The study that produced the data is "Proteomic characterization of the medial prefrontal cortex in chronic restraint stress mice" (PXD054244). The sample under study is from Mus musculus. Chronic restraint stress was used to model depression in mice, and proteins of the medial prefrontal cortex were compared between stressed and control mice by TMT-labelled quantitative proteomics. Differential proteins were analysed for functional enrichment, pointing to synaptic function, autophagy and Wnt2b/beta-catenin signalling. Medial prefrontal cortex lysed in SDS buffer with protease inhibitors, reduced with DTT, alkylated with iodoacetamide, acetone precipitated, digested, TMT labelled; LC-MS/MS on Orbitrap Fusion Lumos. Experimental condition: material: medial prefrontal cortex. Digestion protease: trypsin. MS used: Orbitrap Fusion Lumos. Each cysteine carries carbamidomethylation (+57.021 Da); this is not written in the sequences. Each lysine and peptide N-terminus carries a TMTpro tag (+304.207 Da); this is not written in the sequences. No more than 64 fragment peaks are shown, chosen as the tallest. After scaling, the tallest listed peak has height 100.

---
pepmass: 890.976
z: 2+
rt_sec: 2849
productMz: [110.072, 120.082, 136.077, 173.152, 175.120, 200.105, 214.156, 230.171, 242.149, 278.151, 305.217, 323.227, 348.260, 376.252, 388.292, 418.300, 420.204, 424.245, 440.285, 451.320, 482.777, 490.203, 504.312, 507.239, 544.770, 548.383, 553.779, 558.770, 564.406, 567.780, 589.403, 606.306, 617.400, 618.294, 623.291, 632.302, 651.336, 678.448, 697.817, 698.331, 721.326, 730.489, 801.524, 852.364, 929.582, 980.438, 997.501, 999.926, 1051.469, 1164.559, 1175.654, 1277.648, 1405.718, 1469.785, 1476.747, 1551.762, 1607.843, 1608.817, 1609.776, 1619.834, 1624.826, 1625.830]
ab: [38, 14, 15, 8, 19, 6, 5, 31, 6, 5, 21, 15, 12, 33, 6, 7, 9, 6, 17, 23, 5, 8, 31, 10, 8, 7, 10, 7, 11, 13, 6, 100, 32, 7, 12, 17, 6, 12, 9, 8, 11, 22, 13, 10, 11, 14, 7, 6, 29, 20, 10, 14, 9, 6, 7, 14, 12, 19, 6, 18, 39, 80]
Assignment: AQLLAQMDVSMGGR, probability 0.99
PTMs: only the fixed ones
Elemental formula: C68[13C]7H130N20[15N]2O23S2
Bonds covered: 11 of 13
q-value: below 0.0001
Source protein: ATP-dependent zinc metalloprotease YME1L1 (Yme1l1, O88967)
Position in protein: 587-600
Fragment annotation: 175.120 y1 +R; 420.204 y4 +MGG; 507.239 y5 +S; 606.306 y6 +V; 721.326 y7 +D; 852.364 y8 +M; 980.438 y9 +Q; 1051.469 y10 +A; 1164.559 y11 +L; 1277.648 y12 +L; 1405.718 y13 +Q; 376.252 b1 +A; 504.312 b2 +Q; 617.400 b3 +L; 730.489 b4 +L; 801.524 b5 +A; 929.582 b6 +Q; 1175.654 b8 +MD; 490.203 y5-NH3; 348.260 a1; 589.403 a3; 200.105 AQ internal; 214.156 QL-CO internal; 242.149 QL internal; 305.217 tag ion